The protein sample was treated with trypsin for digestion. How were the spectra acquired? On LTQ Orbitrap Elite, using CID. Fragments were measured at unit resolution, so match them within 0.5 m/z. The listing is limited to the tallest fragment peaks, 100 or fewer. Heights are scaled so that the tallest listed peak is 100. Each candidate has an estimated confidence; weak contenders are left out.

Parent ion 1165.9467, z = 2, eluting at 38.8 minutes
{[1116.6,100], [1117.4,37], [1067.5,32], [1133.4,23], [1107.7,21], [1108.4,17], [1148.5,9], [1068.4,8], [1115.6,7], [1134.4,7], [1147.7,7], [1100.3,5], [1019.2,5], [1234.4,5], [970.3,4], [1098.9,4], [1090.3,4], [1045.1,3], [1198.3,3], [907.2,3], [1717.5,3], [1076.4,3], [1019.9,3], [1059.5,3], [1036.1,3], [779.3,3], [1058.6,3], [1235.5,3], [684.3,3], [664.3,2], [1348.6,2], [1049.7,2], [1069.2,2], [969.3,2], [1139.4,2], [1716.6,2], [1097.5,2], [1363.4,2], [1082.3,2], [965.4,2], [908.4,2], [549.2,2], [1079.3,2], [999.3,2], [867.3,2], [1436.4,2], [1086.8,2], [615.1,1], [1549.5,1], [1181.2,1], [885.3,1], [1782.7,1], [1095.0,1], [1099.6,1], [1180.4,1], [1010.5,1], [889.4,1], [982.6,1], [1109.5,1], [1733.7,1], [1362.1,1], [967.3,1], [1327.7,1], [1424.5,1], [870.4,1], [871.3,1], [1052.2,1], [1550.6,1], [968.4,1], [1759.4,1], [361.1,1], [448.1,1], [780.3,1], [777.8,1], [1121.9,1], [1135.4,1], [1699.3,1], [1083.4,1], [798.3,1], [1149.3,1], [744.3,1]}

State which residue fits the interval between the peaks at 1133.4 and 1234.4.
The spacing comes out at 101.0. That corresponds to threonine (T), residue mass 101.0.

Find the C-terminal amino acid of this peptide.
R, arginine.

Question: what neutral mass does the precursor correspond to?
Using (m/z − 1.00728) × 2, the mass is 2329.879 Da.

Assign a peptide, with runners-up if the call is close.
- LEEQDS(ph)GGSNTPEQDDTSEGR	85%
- LEEQDSGGS(ph)NTPEQDDTSEGR	10%

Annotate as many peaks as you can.
361.1 y3; 549.2 y5; 664.3 y6; 779.3 y7; 907.2 y8; 1133.4 y10; 1234.4 y11; 1348.6 y12; 1716.6 y16; 1198.3 b11; 684.3 b6-98; 798.3 b8-98; 885.3 b9-98; 999.3 b10-98; 1100.3 b11-98; 1116.6 parent-98^2; 780.3 y7 isotope; 908.4 y8 isotope; 1134.4 y10 isotope; 1235.5 y11 isotope

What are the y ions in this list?
y3, y5, y6, y7, y8, y10, y11, y12 and y16.

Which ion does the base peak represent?
m/z 1116.6 corresponds to parent-98^2, i.e. the whole peptide after loss of phosphoric acid.

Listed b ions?
b11.

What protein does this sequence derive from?
Microtubule-associated serine/threonine-protein kinase 1 (Mast1, Q9R1L5), residues 341 to 361.